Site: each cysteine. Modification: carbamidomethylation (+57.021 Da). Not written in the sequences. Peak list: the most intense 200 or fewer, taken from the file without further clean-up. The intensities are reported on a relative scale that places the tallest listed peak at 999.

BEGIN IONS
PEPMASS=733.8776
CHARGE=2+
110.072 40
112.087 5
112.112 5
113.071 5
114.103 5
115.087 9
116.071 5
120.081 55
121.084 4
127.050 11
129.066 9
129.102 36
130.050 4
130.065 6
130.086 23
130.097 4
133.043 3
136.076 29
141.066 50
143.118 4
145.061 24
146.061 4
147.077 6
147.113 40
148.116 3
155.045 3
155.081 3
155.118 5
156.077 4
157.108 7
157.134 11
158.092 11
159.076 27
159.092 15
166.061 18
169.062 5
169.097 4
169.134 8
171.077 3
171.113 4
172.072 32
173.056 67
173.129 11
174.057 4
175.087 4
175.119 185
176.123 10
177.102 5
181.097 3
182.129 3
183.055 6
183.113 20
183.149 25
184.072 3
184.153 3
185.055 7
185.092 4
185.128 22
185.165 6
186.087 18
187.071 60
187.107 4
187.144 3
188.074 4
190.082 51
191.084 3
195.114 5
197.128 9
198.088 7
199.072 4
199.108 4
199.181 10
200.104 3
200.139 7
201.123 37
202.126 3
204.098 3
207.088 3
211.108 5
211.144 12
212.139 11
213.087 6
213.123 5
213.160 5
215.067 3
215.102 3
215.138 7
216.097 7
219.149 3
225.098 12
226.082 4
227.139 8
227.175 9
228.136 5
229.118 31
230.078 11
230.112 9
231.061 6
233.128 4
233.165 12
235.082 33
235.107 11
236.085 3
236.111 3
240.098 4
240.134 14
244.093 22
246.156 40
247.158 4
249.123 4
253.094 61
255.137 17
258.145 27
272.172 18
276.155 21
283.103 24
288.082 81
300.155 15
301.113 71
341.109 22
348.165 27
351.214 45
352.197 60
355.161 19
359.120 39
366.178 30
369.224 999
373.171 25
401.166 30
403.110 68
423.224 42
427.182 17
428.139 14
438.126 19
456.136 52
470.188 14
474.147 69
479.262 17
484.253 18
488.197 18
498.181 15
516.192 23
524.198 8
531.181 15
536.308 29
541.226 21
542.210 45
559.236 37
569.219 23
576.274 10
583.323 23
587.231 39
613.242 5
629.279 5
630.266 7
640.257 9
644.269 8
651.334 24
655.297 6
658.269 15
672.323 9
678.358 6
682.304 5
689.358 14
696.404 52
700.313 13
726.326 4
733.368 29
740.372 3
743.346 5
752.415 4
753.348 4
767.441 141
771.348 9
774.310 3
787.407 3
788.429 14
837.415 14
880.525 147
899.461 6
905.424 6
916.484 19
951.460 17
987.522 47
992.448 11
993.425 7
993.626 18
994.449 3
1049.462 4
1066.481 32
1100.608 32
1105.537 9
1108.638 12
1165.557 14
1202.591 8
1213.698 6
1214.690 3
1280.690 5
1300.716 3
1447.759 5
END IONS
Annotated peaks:
y1 +R 175.119
y2 +P 272.172
y3 +P 369.224
y4 +D 484.253
y5 +V 583.323
y6 +I 696.404
y7 +A 767.441
y8 +I 880.525
y10 +DI 1108.638
y12 +GD 1280.690
b2 +AD 187.071
b3 +G 244.093
b4 +D 359.120
b5 +D 474.147
b6 +I 587.231
b7 +I 700.313
b8 +A 771.348
y1-H2O 157.108
y1-NH3 158.092
y3-H2O 351.214
y3-NH3 352.197
y13-H2O²⁺ 689.358
b2-H2O 169.062
b3-H2O 226.082
b4-H2O 341.109
b5-H2O 456.136
b6-H2O 569.219
b7-H2O 682.304
b8-H2O 753.348
a2 159.076
a3 216.097
a6 559.236
a7 672.323
int DG-CO 145.061
int IA-CO 157.134
int DG 173.056
int DP-CO 185.092
int IA 185.128
int IV-CO 185.165
int VD-CO 187.107
int PP 195.114
int II-CO 199.181
int DI-CO 201.123
int DP 213.087
int IV 213.160
int VD 215.102
int II 227.175
int DI 229.118
int DD 231.061
int DGD 288.082
int GDDI 401.166
int DGDD 403.110
imm. R-NH3 112.087
int DG M+1 174.057
y1 M+1 176.123
b2 M+1 188.074
int DI-CO M+1 202.126
Peptide call: ADGDDIIAIVDPPR
Estimated confidence: near certain
Could also be: none close
PTMs: none
Error: -0.4 ppm
Share of listed intensity explained: 58%
Bond coverage: 12 of 13
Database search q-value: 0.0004
Precursor neutral mass: 1465.741 Da
Residues whose order the peaks leave open: A1-D2

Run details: Species in the dataset: Spodoptera frugiperda and Trichoplusia ni. The sample: strain: Sf21; material: cells; extract: tryptic peptides, high pH reversed-phase prefractionated; method: MaxQuant Andromeda peak list, HCD FTMS. The sample was digested using trypsin. Fragments with a clear isotope pattern were recalculated as singly charged ions.